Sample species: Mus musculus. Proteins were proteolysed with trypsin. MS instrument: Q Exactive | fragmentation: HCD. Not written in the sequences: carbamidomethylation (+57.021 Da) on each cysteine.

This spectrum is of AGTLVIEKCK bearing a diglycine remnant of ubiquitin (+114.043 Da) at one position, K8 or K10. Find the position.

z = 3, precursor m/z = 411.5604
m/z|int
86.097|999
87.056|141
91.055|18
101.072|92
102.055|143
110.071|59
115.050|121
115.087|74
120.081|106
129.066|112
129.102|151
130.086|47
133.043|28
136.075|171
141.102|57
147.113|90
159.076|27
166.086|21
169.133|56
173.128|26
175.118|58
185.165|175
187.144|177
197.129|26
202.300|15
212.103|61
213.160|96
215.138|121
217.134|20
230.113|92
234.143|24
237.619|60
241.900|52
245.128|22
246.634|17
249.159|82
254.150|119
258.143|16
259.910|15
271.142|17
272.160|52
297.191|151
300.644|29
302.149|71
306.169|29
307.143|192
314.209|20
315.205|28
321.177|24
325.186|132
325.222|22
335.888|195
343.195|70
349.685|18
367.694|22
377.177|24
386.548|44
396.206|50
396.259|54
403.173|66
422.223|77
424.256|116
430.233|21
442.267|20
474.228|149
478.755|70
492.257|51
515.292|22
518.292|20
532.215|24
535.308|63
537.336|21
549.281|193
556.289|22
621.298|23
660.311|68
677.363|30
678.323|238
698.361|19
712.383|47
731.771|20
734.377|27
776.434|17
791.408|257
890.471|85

site: K8 | peptide: AGTLVIEK[GG]CK. The fragment evidence, y1 at 147.113 and y2 at 307.143, agrees with K8 but not with K10.

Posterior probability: 99%
What each peak is:
86.097 → L/I immonium
791.408 → y5
678.323 → y4
549.281 → y3
307.143 → y2
187.144 → TL-CO internal
185.165 → LV-CO internal
129.102 → y1-H2O
102.055 → E immonium
325.186 → b4-H2O
215.138 → TL internal
254.150 → GTL-H2O internal
424.256 → b5-H2O
129.066 → b2
213.160 → LV internal
230.113 → b3
101.072 → a2
147.113 → y1
890.471 → y6
343.195 → b4
660.311 → y4-H2O
403.173 → K[GG]C internal
212.103 → b3-H2O
272.160 → GTL internal
396.206 → y5^2+
130.086 → y1-NH3
315.205 → a4
133.043 → C(cam) immonium
159.076 → GT internal
197.129 → TL-H2O internal
532.215 → EK[GG]C internal
537.336 → b6-H2O
442.267 → b5
314.209 → TLV internal